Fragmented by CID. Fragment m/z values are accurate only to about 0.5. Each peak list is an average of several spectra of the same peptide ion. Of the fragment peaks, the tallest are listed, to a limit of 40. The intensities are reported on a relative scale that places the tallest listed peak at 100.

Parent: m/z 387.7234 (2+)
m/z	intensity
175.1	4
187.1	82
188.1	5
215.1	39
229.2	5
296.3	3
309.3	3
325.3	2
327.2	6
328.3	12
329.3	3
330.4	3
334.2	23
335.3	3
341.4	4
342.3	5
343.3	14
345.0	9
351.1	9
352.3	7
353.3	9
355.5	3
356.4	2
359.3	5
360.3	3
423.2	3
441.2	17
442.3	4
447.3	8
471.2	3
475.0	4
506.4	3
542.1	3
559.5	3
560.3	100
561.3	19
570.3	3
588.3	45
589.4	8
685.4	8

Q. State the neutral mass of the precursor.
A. The value is 773.432 Da, the product of (m/z − 1.00728) and 2.

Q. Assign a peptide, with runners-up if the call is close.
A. DVILFPA, probability 99%

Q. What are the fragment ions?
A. y2 or a2 at 187.1 | b2 at 215.1 | b3 at 328.3 | y3 at 334.2 | b4-18 at 423.2 | b4 at 441.2 | b4 isotope at 442.3 | y4 at 447.3 | y5 at 560.3 | y5 isotope at 561.3 | b5-18 at 570.3 | b5 at 588.3 | b5 isotope at 589.4 | b6 at 685.4

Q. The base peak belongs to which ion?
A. Ion y5 is the peak at m/z 560.3: the last 5 residues (ILFPA), charge 1+.